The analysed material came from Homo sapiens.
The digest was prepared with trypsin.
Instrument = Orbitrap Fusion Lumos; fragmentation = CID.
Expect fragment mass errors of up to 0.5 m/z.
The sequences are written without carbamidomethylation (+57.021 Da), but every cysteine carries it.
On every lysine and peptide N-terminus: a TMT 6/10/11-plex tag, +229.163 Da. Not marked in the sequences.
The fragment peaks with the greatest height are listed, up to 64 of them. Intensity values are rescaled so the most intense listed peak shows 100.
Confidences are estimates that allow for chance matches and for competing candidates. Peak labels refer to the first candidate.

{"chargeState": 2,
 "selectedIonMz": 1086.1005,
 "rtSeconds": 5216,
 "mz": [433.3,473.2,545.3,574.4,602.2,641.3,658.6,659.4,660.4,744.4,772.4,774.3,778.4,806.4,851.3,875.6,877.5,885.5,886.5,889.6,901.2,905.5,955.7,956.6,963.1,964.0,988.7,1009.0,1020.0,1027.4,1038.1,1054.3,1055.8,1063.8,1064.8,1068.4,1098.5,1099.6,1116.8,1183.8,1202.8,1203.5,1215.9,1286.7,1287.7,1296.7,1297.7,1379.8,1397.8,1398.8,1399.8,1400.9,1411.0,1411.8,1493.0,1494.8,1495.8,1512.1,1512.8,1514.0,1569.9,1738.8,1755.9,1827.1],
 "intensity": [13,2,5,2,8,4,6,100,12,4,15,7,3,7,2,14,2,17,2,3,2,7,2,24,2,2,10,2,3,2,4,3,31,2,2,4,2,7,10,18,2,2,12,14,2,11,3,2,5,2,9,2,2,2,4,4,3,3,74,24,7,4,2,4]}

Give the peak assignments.
- 433.3: y2 +GK
- 774.3: y5 +DPE
- 875.6: y6 +T
- 988.7: y7 +I
- 1116.8: y8 +Q
- 1286.7: y10 +AV
- 1399.8: y11 +L
- 1569.9: y13 +GL
- 1755.9: y15 +GE
- 1827.1: y16 +A
- 473.2: b3 +DAG
- 602.2: b4 +E
- 772.4: b6 +GL
- 885.5: b7 +L
- 956.6: b8 +A
- 1055.8: b9 +V
- 1183.8: b10 +Q
- 1296.7: b11 +I
- 1397.8: b12 +T
- 1738.8: b15 +DPE
- 545.3: y3-NH3
- 1099.6: y8-NH3
- 1379.8: b12-H2O
- 1494.8: b13-H2O
- 574.4: a4
- 744.4: a6
- 659.4: y4 or b5
- 1512.8: y12 or b13
- 886.5: b7 M+1
- 1287.7: y10 M+1
- 1297.7: b11 M+1
- 1398.8: b12 M+1
- 1400.9: y11 M+1

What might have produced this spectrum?
DAGEGLLAVQITDPEGK (0.99)

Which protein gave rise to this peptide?
Filamin-A (FLNA, P21333), residues 1574 to 1590.